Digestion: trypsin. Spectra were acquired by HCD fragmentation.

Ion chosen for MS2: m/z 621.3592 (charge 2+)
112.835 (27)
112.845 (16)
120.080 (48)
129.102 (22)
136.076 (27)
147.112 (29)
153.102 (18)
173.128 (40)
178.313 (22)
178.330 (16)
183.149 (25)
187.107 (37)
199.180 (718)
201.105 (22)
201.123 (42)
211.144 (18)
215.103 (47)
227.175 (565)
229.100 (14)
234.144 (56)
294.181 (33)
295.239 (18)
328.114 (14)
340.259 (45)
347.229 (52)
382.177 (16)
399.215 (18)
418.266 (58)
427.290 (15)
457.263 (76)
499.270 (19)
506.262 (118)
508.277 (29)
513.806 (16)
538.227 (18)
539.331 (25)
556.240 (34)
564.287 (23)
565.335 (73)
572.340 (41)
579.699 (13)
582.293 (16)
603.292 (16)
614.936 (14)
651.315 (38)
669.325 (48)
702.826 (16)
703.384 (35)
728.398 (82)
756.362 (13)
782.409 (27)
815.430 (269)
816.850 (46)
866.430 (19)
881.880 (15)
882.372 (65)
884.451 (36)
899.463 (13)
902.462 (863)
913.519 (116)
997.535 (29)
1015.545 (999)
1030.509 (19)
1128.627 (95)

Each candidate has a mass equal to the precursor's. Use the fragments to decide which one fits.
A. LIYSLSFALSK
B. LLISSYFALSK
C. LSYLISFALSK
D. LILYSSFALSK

Final answer: B, LLISSYFALSK.

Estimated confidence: 99%
Labelled peaks:
* 1015.545 = y(9)+
* 902.462 = y(8)+
* 199.180 = a(2)+
* 227.175 = b(2)+
* 815.430 = y(7)+
* 1128.627 = y(10)+
* 728.398 = y(6)+
* 565.335 = y(5)+
* 418.266 = y(4)+
* 234.144 = y(2)+
* 347.229 = y(3)+
* 120.080 = immonium F
* 340.259 = b(3)+
* 201.123 = IS internal
* 173.128 = IS-CO internal
* 884.451 = y(8)-H2O+
* 997.535 = y(9)-H2O+
* 508.277 = y(9)++
* 147.112 = y(1)+
* 136.076 = immonium Y
* 129.102 = y(1)-H2O+
* 499.270 = y(9)-H2O++
* 399.215 = y(7)-H2O++
* 382.177 = YFA internal
* 427.290 = b(4)+